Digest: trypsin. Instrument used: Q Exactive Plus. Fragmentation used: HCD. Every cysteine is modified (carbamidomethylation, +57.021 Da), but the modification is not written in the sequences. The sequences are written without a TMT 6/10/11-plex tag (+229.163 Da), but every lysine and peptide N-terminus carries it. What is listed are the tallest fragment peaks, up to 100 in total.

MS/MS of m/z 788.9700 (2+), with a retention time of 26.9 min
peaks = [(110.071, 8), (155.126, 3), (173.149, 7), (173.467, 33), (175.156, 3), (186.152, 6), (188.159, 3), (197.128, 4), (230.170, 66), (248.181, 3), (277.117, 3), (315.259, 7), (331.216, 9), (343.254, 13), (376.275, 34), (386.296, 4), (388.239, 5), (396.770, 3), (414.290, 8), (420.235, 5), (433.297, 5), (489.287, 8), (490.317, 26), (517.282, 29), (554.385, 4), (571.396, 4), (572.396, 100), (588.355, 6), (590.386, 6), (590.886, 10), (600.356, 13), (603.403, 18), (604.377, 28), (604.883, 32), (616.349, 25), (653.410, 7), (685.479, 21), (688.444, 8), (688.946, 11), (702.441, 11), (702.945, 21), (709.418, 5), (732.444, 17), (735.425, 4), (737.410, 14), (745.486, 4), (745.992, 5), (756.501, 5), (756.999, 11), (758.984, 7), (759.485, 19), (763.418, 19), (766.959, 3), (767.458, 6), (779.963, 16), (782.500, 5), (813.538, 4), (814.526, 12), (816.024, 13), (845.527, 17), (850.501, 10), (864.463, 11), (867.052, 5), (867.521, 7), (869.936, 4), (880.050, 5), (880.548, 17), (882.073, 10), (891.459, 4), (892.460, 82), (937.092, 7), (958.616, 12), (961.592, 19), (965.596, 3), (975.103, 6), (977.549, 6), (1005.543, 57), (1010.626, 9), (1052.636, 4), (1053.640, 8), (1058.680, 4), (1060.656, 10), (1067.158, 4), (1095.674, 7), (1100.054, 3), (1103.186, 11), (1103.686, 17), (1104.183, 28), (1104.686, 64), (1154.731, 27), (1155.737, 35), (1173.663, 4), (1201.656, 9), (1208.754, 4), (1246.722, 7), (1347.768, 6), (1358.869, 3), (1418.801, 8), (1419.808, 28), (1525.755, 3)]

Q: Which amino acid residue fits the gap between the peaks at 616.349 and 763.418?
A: Gap of 147.069 observed, consistent with residue mass 147.068 for phenylalanine (F).

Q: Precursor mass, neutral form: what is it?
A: Neutral mass = 2 × (m/z − 1.00728) = 1575.925 Da.

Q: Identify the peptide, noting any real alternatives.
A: TGEVFEIPVK, high

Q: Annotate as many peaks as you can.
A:
y_3 572.40
b_6 892.46
tag ion 230.17
b_7 1005.54
y_1 376.28
b_3 517.28
b_4 616.35
y_4 685.48
b_5 763.42
y_6 961.59
precursor-18(2+) 779.96
y_5 814.53
a_6 864.46
y_7 1060.66
b_1 331.22
b_9 1201.66
a_3 489.29
y_9 1246.72
a_7 977.55
a_4 588.36
b_2 388.24
a_5 735.43
y_3-18 554.39
a_9 1173.66

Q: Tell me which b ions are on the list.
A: b1, b2, b3, b4, b5, b6, b7 and b9.

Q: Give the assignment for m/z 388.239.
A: m/z 388.239 represents b_2, namely the first 2 residues (TG), charge 1+.